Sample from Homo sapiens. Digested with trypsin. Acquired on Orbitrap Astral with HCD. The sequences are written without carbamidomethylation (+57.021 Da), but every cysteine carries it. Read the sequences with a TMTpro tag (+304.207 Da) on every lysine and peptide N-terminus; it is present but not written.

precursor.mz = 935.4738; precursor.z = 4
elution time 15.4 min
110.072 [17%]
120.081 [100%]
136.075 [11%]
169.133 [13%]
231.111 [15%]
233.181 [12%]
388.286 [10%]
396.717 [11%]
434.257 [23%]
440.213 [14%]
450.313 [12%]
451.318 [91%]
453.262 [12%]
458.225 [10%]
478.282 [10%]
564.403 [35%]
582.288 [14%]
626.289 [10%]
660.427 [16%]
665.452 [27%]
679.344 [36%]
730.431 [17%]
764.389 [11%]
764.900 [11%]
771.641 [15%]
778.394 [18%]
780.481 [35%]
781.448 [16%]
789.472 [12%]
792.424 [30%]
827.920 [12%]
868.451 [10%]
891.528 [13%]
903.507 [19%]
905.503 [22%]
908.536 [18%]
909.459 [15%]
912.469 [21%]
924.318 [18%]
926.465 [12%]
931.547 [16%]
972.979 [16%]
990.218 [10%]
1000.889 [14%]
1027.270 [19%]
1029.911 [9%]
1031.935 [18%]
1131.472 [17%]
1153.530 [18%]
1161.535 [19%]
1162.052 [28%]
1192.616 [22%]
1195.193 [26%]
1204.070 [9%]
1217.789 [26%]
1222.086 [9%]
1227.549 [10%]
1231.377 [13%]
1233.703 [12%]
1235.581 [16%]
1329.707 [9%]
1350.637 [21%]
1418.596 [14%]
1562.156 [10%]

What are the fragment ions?
451.318 is y1 +K, 564.403 is y2 +L, 665.452 is y3 +T, 780.481 is y4 +D, 908.536 is y5 +Q, 434.257 is b1 +E, 679.344 is b3 +MN, 792.424 is b4 +L, 905.503 is b5 +I, 1192.616 is b8 +ATD, 778.394 is b11(2+) +PEH, 827.920 is b12(2+) +V, 909.459 is b13(2+) +Y, 1162.052 is b17(2+), 1235.581 is b18(2+) +F, 1153.530 is b17-NH3(2+), 1350.637 is b20-H2O(2+), 458.225 is internal TLQD, 626.289 is internal PEHVY, 110.072 is H immonium, 120.081 is F immonium, 136.075 is Y immonium

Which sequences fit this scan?
EMNLIATDPEHVYQFDDFFTLQDTLK 99%

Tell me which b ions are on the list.
b1, b3, b4, b5, b8, b11, b12, b13, b17 and b18.

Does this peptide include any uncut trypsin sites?
Zero missed sites.

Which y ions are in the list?
y1, y2, y3, y4 and y5.

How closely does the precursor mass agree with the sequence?
From the calculated m/z, 935.4769, an error of -3.3 ppm follows.